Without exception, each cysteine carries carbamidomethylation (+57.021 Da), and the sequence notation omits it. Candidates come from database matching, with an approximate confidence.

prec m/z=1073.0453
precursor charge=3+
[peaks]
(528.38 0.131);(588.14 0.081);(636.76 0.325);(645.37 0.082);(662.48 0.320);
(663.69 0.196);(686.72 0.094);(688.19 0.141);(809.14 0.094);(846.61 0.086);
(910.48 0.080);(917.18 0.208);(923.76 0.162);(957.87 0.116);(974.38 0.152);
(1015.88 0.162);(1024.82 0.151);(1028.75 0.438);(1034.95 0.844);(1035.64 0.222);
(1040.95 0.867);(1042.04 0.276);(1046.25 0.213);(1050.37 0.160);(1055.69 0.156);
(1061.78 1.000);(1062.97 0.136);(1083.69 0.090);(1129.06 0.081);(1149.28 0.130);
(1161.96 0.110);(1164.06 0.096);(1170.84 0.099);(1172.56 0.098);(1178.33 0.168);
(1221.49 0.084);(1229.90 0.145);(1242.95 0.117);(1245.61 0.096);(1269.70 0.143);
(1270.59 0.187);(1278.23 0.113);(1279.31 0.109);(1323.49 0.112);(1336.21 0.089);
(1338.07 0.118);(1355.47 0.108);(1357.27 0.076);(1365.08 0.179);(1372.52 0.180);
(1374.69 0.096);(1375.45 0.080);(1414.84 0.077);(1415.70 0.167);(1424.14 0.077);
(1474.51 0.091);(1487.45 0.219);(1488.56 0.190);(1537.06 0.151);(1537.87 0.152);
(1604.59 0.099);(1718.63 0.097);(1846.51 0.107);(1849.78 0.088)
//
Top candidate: unknown

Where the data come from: Species: Arabidopsis thaliana. The sample: strain: Columbia-0; genotype: wild type; time: 10 d growth, 5 min treatment; medium: modified Murashige and Skoog liquid medium with 1% sucrose; extract: soluble fraction, phosphopeptides enriched by TiO2; fraction: SCX fraction 4. MS/MS acquired on LTQ Orbitrap. Fragment tolerance: 0.5 m/z.